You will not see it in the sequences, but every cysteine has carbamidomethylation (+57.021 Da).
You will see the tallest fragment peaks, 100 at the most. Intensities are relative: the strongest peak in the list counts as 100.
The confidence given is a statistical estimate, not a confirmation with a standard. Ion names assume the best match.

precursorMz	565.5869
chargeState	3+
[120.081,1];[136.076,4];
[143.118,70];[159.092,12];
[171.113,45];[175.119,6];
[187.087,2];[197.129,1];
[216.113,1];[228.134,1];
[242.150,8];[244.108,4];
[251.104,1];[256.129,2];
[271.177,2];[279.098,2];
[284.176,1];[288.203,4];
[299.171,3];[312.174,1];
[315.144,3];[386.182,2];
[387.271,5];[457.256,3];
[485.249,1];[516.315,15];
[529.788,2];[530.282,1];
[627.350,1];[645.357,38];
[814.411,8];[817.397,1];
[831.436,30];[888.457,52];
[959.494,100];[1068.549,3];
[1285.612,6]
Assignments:
ion	m/z
imm(Y)	136.08
y1	175.12
a2	251.10
b2	279.10
y6	817.40
y10	1285.61
Match: YDMPEEIENYVHR (0.80)
Observed mass: 1693.739 Da

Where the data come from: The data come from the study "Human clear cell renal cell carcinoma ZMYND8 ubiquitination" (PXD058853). The sample was prepared from Homo sapiens. Recorded for this sample: strain: HEK293T; material: cell lysate immunoprecipitate; genotype: overexpression of tagged ZMYND8, ubiquitin and SPOP. Protease used: trypsin. For these measurements the instrument was LTQ Orbitrap Elite. Processing: isotope clusters collapsed and converted to charge 1; other peaks left as measured.